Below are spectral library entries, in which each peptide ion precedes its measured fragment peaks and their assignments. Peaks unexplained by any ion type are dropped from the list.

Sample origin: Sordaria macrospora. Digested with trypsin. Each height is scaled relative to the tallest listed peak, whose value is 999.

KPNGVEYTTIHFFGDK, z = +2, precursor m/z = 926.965
mz = 147.113 rel = 83 label = y1
mz = 208.145 rel = 98 label = b2-H2O
mz = 209.128 rel = 75 label = b2-NH3
mz = 212.103 rel = 94 label = int(PN)
mz = 226.155 rel = 322 label = b2
mz = 269.124 rel = 155 label = int(PNG)
mz = 285.134 rel = 83 label = int(HF)
mz = 319.161 rel = 387 label = y3
mz = 322.187 rel = 253 label = b3-H2O
mz = 323.170 rel = 160 label = b3-NH3
mz = 340.198 rel = 200 label = b3
mz = 368.193 rel = 196 label = int(PNGV)
mz = 466.230 rel = 904 label = y4
mz = 496.288 rel = 261 label = b5
mz = 497.234 rel = 101 label = int(PNGVE)
mz = 613.297 rel = 838 label = y5
mz = 620.821 rel = 451 label = b11 2+
mz = 625.331 rel = 182 label = b6
mz = 694.354 rel = 302 label = b12 2+
mz = 732.346 rel = 116 label = y6-H2O
mz = 750.357 rel = 959 label = y6
mz = 767.888 rel = 171 label = b13 2+
mz = 788.393 rel = 124 label = b7
mz = 796.398 rel = 89 label = b14 2+
mz = 814.389 rel = 99 label = y14 2+
mz = 862.917 rel = 653 label = y15 2+
mz = 889.439 rel = 85 label = b8
mz = 917.960 rel = 808 label = p-H2O 2+
mz = 964.492 rel = 267 label = y8
mz = 972.481 rel = 81 label = b9-H2O
mz = 990.488 rel = 185 label = b9
mz = 1065.534 rel = 412 label = y9
mz = 1075.573 rel = 96 label = a10
mz = 1085.564 rel = 173 label = b10-H2O
mz = 1086.544 rel = 83 label = b10-NH3
mz = 1103.572 rel = 688 label = b10
mz = 1222.618 rel = 102 label = b11-H2O
mz = 1223.600 rel = 75 label = b11-NH3
mz = 1228.601 rel = 535 label = y10
mz = 1240.629 rel = 536 label = b11
mz = 1339.633 rel = 154 label = y11-H2O
mz = 1357.638 rel = 820 label = y11
mz = 1359.709 rel = 102 label = a12
mz = 1387.703 rel = 412 label = b12
mz = 1456.706 rel = 182 label = y12
mz = 1513.735 rel = 510 label = y13
mz = 1534.774 rel = 146 label = b13
mz = 1610.744 rel = 215 label = y14-NH3
mz = 1627.776 rel = 522 label = y14
mz = 1688.793 rel = 218 label = b15-H2O
mz = 1706.809 rel = 999 label = b15
mz = 1724.827 rel = 355 label = y15
ID confidence: high

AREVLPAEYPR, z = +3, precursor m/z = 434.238
mz = 102.054 rel = 34 label = imm E
mz = 136.076 rel = 71 label = imm Y
mz = 141.102 rel = 103 label = int(PA-CO)
mz = 169.097 rel = 125 label = int(PA)
mz = 175.119 rel = 92 label = y1
mz = 211.118 rel = 41 label = b2-NH3
mz = 228.146 rel = 26 label = b2
mz = 255.145 rel = 143 label = y2-NH3
mz = 298.140 rel = 69 label = int(PAE)
mz = 329.191 rel = 35 label = a3
mz = 333.701 rel = 31 label = b6 2+
mz = 340.162 rel = 13 label = b3-NH3
mz = 357.186 rel = 174 label = b3
mz = 418.207 rel = 36 label = y3-NH3
mz = 428.261 rel = 242 label = a4
mz = 439.228 rel = 17 label = b4-NH3
mz = 456.256 rel = 702 label = b4
mz = 461.203 rel = 26 label = int(PAEY)
mz = 541.344 rel = 384 label = a5
mz = 546.268 rel = 61 label = y4-H2O
mz = 564.277 rel = 466 label = y4
mz = 569.341 rel = 777 label = b5
mz = 635.314 rel = 580 label = y5
mz = 732.367 rel = 999 label = y6
mz = 737.435 rel = 67 label = b7
mz = 838.479 rel = 11 label = a8
mz = 866.468 rel = 35 label = b8
ID confidence: high